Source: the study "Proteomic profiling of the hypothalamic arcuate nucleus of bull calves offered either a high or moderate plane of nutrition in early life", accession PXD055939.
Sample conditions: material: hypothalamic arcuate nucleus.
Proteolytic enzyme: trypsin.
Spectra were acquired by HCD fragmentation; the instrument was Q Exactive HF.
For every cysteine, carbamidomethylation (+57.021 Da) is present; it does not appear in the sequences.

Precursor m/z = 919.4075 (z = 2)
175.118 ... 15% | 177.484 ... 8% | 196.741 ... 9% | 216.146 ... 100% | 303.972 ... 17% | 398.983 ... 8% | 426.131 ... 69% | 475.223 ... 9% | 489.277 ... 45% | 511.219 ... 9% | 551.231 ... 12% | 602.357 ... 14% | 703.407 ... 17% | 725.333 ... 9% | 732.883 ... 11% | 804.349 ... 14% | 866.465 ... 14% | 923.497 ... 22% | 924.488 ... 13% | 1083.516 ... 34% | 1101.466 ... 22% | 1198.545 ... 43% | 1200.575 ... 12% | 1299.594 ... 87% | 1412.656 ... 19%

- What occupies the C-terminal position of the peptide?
  Residue: arginine (R).

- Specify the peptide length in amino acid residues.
  Peptide length = 15 residues.

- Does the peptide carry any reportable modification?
  Yes, modified as follows: oxidation on M3.

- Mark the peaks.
  175.118 y1, 426.131 b3, 489.277 y4, 602.357 y5, 703.407 y6, 866.465 y7, 923.497 y8, 1083.516 y9, 1198.545 y10, 1299.594 y11, 1412.656 y12

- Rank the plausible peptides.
  YDM[+15.9949]ITDCGYTISQVR, confident, 99%

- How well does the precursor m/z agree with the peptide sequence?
  The calculated value is m/z 919.4084, and the resulting error is -1.0 ppm.

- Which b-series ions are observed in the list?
  b3.